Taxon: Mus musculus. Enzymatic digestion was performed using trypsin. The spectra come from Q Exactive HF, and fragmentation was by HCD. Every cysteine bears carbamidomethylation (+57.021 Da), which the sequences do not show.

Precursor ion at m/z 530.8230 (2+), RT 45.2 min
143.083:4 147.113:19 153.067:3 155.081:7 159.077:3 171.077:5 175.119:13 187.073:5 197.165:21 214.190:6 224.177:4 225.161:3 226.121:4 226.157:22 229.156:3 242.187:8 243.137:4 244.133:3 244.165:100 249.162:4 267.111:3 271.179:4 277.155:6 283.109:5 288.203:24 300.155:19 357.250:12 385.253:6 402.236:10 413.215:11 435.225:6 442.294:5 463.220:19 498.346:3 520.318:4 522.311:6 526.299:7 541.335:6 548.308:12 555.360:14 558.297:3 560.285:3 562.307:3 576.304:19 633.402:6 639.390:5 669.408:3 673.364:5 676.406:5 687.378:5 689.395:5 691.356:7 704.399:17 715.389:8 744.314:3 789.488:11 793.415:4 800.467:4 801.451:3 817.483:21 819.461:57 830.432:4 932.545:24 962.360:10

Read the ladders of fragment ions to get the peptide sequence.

The precursor at m/z 530.8230, charge 2+, has a neutral mass of 1059.631 Da.

Stepping through the y ions from the C-terminus, beginning from water plus a proton (19.018):
y1 147.113: +128.095 = K
y2 244.165: +97.052 = P
y3 357.250: +113.085 = L/I
y4 520.318: +163.068 = Y
y5 633.402: +113.084 = L/I
y7 819.461: +186.059 = a gap, perhaps A + D, or E + G
y8 932.545: +113.084 = L/I
From the end of the y ladder to the whole peptide (MH+): 128.09 = K

Series: b; read from: N-terminus; start: a proton (1.007):
b2 242.187: +241.180 = a gap, perhaps K + L/I
b(n) 541.335: +299.148 = a gap, perhaps L/I + W
b(n) 704.399: +163.064 = Y
b(n) 817.483: +113.084 = L/I
MH+ minus water minus the last b ion: 225.15 = a gap, perhaps K + P

From these steps alone: KL{186.059}LYLPK. Any L could be I.

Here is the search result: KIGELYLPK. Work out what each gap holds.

GE weighs 186.064, for the gap of 186.059.
Peptide mass: 1059.633 Da (calculated).

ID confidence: 0.99
Explained peaks: 147.113 y1; 244.165 y2; 357.250 y3; 520.318 y4; 633.402 y5; 819.461 y7; 932.545 y8; 242.187 b2; 541.335 b5; 704.399 b6; 817.483 b7; 226.157 y2-H2O; 801.451 y7-H2O; 224.177 b2-H2O; 225.161 b2-NH3; 687.378 b6-NH3; 214.190 a2; 676.406 a6; 789.488 a7; 522.311 p-NH3++; 159.077 internal-GE-CO; 187.073 internal-GE; 243.137 internal-EL; 249.162 internal-LY-CO; 277.155 internal-LY; 300.155 internal-IGE; 463.220 internal-GELY